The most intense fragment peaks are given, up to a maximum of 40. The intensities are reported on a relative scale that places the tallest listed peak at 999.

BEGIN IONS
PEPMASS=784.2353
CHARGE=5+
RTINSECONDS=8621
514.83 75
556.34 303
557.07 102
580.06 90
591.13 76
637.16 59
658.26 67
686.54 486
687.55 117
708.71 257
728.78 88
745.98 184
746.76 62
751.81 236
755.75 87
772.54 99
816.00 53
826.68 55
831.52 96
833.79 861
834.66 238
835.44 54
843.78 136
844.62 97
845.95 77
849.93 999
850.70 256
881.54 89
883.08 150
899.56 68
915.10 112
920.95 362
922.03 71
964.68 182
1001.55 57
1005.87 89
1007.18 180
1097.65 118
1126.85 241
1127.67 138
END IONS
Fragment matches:
| m/z | ion |
|---|---|
| 591.13 | y8²⁺ |
| 833.79 | y12²⁺ |
| 849.93 | y20³⁺ |
| 920.95 | y22³⁺ +NV |
| 1007.18 | y24³⁺ +QM |
| 658.26 | b3 +(tmt)-WEL |
| 899.56 | b5 +LQ |
| 686.54 | b9²⁺ |
| 1005.87 | b15²⁺ |
| 1126.85 | b17²⁺ +LE |
| 881.54 | b5-H2O |
| 843.78 | b12²⁺ or y20-H2O³⁺ |
Putative IDs:
1) (tmt)-WELLQQMNVGTRPINLEPIFQGYIDSLK(tmt)R - very likely
PTMs: a TMT 6/10/11-plex tag on the N-terminus and a TMT 6/10/11-plex tag on K28
Share of listed intensity explained: 51%
Backbone bonds with an ion: 7 of 28
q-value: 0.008
From protein: Keratin, type II cytoskeletal 2 epidermal (KRT2, P35908)
Measured neutral mass: 3916.140 Da
Residues the ladder does not order: W1-L3, L4-Q5, Q6-M7, N8-V9, G10-N15, L16-E17, P18-Q21, G22-R29

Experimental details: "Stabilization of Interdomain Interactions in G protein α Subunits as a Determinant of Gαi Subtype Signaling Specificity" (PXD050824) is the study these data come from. Source organism: Homo sapiens. Digested with trypsin. The fragmentation method was CID, and the measurements were made on Orbitrap Fusion. Fragment masses are of low resolution, good to about 0.5 m/z.